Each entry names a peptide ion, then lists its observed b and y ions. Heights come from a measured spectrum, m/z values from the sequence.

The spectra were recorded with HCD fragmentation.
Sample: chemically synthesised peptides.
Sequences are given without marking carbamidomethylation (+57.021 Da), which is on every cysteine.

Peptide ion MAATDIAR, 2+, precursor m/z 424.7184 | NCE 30
<pre>
x=175.119 y=14 <y1>
x=203.085 y=36 <b2>
x=246.156 y=4 <y2>
x=274.122 y=9 <b3>
x=359.240 y=28 <y3>
x=474.267 y=18 <y4>
x=575.315 y=35 <y5>
x=603.281 y=1 <b6>
x=646.352 y=100 <y6>
x=717.389 y=78 <y7>
</pre>

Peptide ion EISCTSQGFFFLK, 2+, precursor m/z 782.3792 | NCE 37
<pre>
x=147.113 y=78 <y1>
x=243.134 y=41 <b2>
x=260.197 y=78 <y2>
x=330.166 y=10 <b3>
x=407.265 y=100 <y3>
x=554.334 y=84 <y4>
x=701.402 y=25 <y5>
x=758.424 y=82 <y6>
x=806.335 y=2 <b7>
x=886.482 y=23 <y7>
x=973.514 y=69 <y8>
x=1074.562 y=63 <y9>
x=1234.593 y=15 <y10>
x=1321.625 y=37 <y11>
</pre>

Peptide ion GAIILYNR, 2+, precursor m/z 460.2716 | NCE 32
<pre>
x=129.066 y=3 <b2>
x=175.119 y=14 <y1>
x=242.150 y=42 <b3>
x=289.162 y=6 <y2>
x=355.234 y=10 <b4>
x=452.225 y=49 <y3>
x=565.309 y=100 <y4>
x=678.393 y=84 <y5>
x=791.477 y=9 <y6>
</pre>

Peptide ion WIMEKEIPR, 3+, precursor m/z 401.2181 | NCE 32
<pre>
x=136.589 y=4 <y2++>
x=175.119 y=29 <y1>
x=272.172 y=100 <y2>
x=300.171 y=4 <b2>
x=321.700 y=15 <y5++>
x=385.256 y=44 <y3>
x=386.222 y=4 <y6++>
x=431.211 y=1 <b3>
x=451.742 y=25 <y7++>
x=508.284 y=11 <y8++>
x=514.298 y=67 <y4>
x=560.254 y=1 <b4>
x=642.393 y=38 <y5>
x=771.436 y=34 <y6>
x=902.476 y=11 <y7>
</pre>

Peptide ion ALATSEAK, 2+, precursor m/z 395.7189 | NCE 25
<pre>
x=147.113 y=21 <y1>
x=185.128 y=37 <b2>
x=218.150 y=8 <y2>
x=256.166 y=4 <b3>
x=360.200 y=3 <y7++>
x=434.225 y=7 <y4>
x=535.272 y=19 <y5>
x=606.309 y=100 <y6>
x=719.393 y=5 <y7>
</pre>

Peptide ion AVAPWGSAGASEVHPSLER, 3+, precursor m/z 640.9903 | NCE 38
<pre>
x=171.113 y=30 <b2>
x=175.119 y=13 <y1>
x=242.150 y=6 <b3>
x=301.169 y=3 <y5++>
x=304.162 y=3 <y2>
x=369.698 y=7 <y6++>
x=417.246 y=2 <y3>
x=419.233 y=1 <y7++>
x=504.278 y=6 <y4>
x=527.270 y=5 <y9++>
x=562.788 y=2 <y10++>
x=582.303 y=2 <b6>
x=591.299 y=9 <y11++>
x=601.330 y=100 <y5>
x=626.818 y=6 <y12++>
x=670.334 y=3 <y13++>
x=698.844 y=12 <y14++>
x=738.389 y=34 <y6>
x=791.884 y=5 <y15++>
x=837.458 y=13 <y7>
x=840.410 y=1 <y16++>
x=966.500 y=7 <y8>
x=1053.532 y=16 <y9>
x=1124.569 y=5 <y10>
x=1181.591 y=12 <y11>
x=1183.574 y=2 <b13>
x=1252.628 y=4 <y12>
x=1339.660 y=3 <y13>
x=1396.682 y=8 <y14>
x=1582.761 y=1 <y15>
</pre>

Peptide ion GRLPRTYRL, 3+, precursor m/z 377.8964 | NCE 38
<pre>
x=132.102 y=6 <y1>
x=214.130 y=86 <b2>
x=288.203 y=11 <y2>
x=290.688 y=20 <b5++>
x=327.214 y=83 <b3>
x=341.211 y=8 <b6++>
x=354.711 y=3 <y5++>
x=403.238 y=100 <y6++>
x=422.743 y=8 <b7++>
x=451.266 y=35 <y3>
x=459.780 y=20 <y7++>
x=552.314 y=34 <y4>
x=844.479 y=3 <b7>
</pre>

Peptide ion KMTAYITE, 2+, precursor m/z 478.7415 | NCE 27
<pre>
x=148.060 y=66 <y1>
x=249.108 y=100 <y2>
x=361.190 y=5 <b3>
x=362.192 y=3 <y3>
x=405.215 y=9 <b7++>
x=432.228 y=8 <b4>
x=525.255 y=11 <y4>
x=595.291 y=46 <b5>
x=596.293 y=13 <y5>
x=708.375 y=75 <b6>
x=809.423 y=25 <b7>
</pre>

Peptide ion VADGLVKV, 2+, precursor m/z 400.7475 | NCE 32
<pre>
x=118.086 y=9 <y1>
x=171.113 y=45 <b2>
x=246.181 y=100 <y2>
x=286.140 y=81 <b3>
x=343.161 y=6 <b4>
x=345.250 y=28 <y3>
x=456.245 y=16 <b5>
x=458.334 y=3 <y4>
x=515.355 y=24 <y5>
x=630.382 y=37 <y6>
x=683.409 y=7 <b7>
x=701.419 y=49 <y7>
</pre>

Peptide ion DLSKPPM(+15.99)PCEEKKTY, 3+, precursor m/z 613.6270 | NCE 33
<pre>
x=182.081 y=27 <y1>
x=229.118 y=37 <b2>
x=283.129 y=17 <y2>
x=316.150 y=7 <b3>
x=319.679 y=8 <b6++>
x=411.224 y=18 <y3>
x=444.245 y=6 <b4>
x=479.221 y=4 <y7++>
x=527.747 y=26 <y8++>
x=539.319 y=9 <y4>
x=541.298 y=8 <b5>
x=601.265 y=4 <y9++>
x=649.791 y=10 <y10++>
x=668.361 y=5 <y5>
x=698.318 y=100 <y11++>
x=762.365 y=9 <y12++>
x=778.876 y=2 <b13++>
x=785.386 y=8 <b7>
x=797.404 y=7 <y6>
x=805.881 y=29 <y13++>
x=957.435 y=4 <y7>
x=1054.487 y=24 <y8>
x=1298.576 y=2 <y10>
</pre>

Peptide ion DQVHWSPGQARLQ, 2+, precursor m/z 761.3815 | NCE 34
<pre>
x=147.076 y=5 <y1>
x=244.093 y=57 <b2>
x=260.160 y=3 <y2>
x=343.161 y=11 <b3>
x=385.219 y=3 <y7++>
x=416.262 y=3 <y3>
x=480.220 y=53 <b4>
x=487.299 y=5 <y4>
x=590.305 y=27 <y10++>
x=615.357 y=2 <y5>
x=631.805 y=5 <b11++>
x=639.839 y=3 <y11++>
x=666.299 y=14 <b5>
x=672.379 y=6 <y6>
x=688.347 y=2 <b12++>
x=703.868 y=1 <y12++>
x=753.331 y=13 <b6>
x=769.432 y=75 <y7>
x=856.464 y=100 <y8>
x=1042.543 y=75 <y9>
x=1179.602 y=19 <y10>
x=1278.670 y=2 <y11>
</pre>

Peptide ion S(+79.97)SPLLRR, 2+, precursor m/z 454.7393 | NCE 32
<pre>
x=175.119 y=51 <y1>
x=327.724 y=100 <y5++>
x=331.220 y=6 <y2>
x=444.304 y=12 <y3>
x=557.388 y=11 <y4>
</pre>

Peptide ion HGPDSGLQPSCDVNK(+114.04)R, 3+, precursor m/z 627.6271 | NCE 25
<pre>
x=175.119 y=2 <y1>
x=195.088 y=2 <b2>
x=332.656 y=19 <b7++>
x=396.685 y=8 <b8++>
x=407.167 y=2 <b4>
x=417.257 y=1 <y2>
x=445.212 y=3 <b9++>
x=453.217 y=3 <y6++>
x=488.728 y=2 <b10++>
x=494.199 y=1 <b5>
x=531.300 y=9 <y3>
x=545.259 y=100 <y8++>
x=551.221 y=36 <b6>
x=609.288 y=5 <y9++>
x=630.368 y=5 <y4>
x=664.305 y=39 <b7>
x=745.395 y=13 <y5>
x=792.363 y=67 <b8>
x=843.897 y=4 <y14++>
x=872.408 y=4 <y15++>
x=905.426 y=16 <y6>
x=976.448 y=3 <b10>
x=992.458 y=10 <y7>
x=1089.511 y=66 <y8>
</pre>